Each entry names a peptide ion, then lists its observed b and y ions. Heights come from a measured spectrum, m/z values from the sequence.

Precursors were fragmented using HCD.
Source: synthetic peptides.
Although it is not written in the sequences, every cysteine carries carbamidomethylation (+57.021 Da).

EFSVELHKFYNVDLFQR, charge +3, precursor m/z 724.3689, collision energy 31
175.119	71	y1
277.118	39	b2
303.178	17	y2
364.150	15	b3
446.238	20	y7^2
450.246	38	y3
563.330	63	y4
665.351	33	y10^2
678.357	100	y5
705.345	13	b6
733.881	64	y11^2
777.425	29	y6
790.423	47	y12^2
854.944	70	y13^2
861.430	19	b14^2
891.468	44	y7
904.478	60	y14^2
947.994	85	y15^2
1054.532	33	y8
1201.600	47	y9
1329.695	27	y10

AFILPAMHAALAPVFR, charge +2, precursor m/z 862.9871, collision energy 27
175.119	5	y1
219.113	35	b2
332.197	78	b3
445.281	11	b4
491.285	9	y9^2
518.309	13	y4
542.334	2	b5
556.805	4	y10^2
589.346	10	y5
613.371	3	b6
640.850	90	y12^2
697.392	31	y13^2
702.430	7	y6
744.411	4	b7
753.934	7	y14^2
773.467	18	y7
827.469	2	y15^2
844.504	20	y8
881.470	5	b8
952.507	6	b9
981.563	28	y9
1023.544	3	b10
1112.603	10	y10
1136.629	4	b11
1183.641	7	y11
1207.666	6	b12
1280.693	100	y12
1393.777	7	y13
1506.861	2	y14
1550.855	2	b15

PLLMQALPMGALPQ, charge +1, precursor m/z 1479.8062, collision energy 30
211.144	22	b2
244.129	28	y2
324.228	40	b3
455.269	16	b4
583.327	57	b5
654.364	100	b6
713.365	44	y7
767.448	63	b7
1236.684	17	b12